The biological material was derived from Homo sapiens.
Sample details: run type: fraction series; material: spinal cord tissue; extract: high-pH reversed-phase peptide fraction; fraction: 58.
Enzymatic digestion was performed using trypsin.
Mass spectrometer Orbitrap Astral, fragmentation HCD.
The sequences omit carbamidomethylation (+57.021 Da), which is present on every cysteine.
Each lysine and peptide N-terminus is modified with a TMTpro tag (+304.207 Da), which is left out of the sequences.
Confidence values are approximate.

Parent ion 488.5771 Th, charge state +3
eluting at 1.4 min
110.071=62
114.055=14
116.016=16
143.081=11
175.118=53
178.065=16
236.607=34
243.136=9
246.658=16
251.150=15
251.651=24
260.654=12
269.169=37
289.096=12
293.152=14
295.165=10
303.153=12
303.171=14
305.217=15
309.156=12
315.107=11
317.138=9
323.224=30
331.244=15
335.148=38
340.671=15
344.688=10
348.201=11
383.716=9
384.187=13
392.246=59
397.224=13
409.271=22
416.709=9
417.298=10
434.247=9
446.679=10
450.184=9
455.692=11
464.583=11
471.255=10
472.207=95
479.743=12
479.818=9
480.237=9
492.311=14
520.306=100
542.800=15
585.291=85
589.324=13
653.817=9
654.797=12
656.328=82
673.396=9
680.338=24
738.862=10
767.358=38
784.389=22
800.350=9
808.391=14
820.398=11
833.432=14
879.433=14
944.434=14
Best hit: SQCQAIHCR [99%]
PTMs: only the fixed ones | Formula: C52[13C]7H99N19[15N]2O18S2 | Theoretical neutral mass: 1462.7094 Da | Error: +0.1 ppm | Backbone bonds with an ion: 8 of 8 | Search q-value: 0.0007 | Organism: Homo sapiens | Measured neutral mass: 1462.709 Da | Cleavage: one end was not made by the enzyme | Stretches of unproven order: none
Peaks accounted for: 520.306: b2; 472.207: y3; 585.291: y4; 656.328: y5; 110.071: immonium H; 392.246: b1; 175.118: y1; 335.148: y2; 767.358: y6-NH3; 236.607: y3²⁺; 680.338: b3; 784.389: y6; 251.150: int. IH; 492.311: a2; 808.391: b4; 879.433: b5; 293.152: y4²⁺; 384.187: y6-NH3²⁺; 289.096: int. QC; 317.138: y2-H2O